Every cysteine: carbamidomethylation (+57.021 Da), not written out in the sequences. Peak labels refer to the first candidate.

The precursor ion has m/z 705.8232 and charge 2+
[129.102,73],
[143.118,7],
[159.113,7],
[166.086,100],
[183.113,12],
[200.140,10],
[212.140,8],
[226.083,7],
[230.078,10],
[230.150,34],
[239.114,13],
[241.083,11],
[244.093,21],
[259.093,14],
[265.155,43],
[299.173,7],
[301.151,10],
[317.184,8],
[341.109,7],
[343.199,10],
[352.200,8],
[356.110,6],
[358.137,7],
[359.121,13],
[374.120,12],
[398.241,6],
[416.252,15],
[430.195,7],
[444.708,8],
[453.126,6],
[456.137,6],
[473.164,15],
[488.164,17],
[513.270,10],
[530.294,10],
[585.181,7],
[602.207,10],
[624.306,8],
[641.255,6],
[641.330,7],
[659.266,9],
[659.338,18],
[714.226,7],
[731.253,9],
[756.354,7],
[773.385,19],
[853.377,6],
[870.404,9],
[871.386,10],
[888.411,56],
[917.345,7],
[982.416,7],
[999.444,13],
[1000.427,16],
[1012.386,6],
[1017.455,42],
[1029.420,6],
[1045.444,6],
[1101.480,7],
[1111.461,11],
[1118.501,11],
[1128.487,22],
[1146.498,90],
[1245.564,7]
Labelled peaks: {"166.086": "y1", "212.140": "b2-H2O", "226.083": "int. NE-H2O", "230.078": "int. ND", "230.150": "b2", "241.083": "int. EE-H2O", "244.093": "int. NE", "259.093": "int. EE", "265.155": "y2", "299.173": "b3-H2O", "301.151": "int. SVN", "317.184": "b3", "341.109": "int. END-H2O", "356.110": "int. DEE-H2O", "358.137": "int. NEN", "359.121": "int. END", "374.120": "int. DEE", "398.241": "b4-H2O", "416.252": "b4", "430.195": "int. SVNE", "444.708": "b8²⁺", "473.164": "int. NEND", "488.164": "int. ENDE", "513.270": "b5-NH3", "530.294": "b5", "641.330": "b6-H2O", "659.338": "b6", "756.354": "b7-NH3", "773.385": "b7", "870.404": "b8-H2O", "871.386": "b8-NH3", "888.411": "b8", "999.444": "b9-H2O", "1000.427": "b9-NH3", "1017.455": "b9", "1118.501": "a10", "1128.487": "b10-H2O", "1146.498": "b10", "1245.564": "b11"}
Sequence: TKSVNENDEEVF
Conf.: 0.99
Modified residues: none
Molecular formula: C59H91N15O25
Precursor mass error: +0.6 ppm
Cleavages seen: 10 of 11
Species: Caenorhabditis elegans
Order not shown by the fragments: T1-K2

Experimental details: The sample analysed here came from Caenorhabditis elegans. Sample conditions: strain: syp-4::ha(ie29); gfp::cosa-1(meIs8); genotype: HA-tagged SYP-4, GFP-tagged COSA-1; material: meiotic nuclei from germline; time: young adult (48 hours after L1); medium: peptone-enriched nematode growth medium with E. coli OP50; treatment: bait: anti-HA antibody (SYP-4::HA); extract: anti-HA immunoprecipitation, in-gel digestion. The proteins were cleaved with chymotrypsin.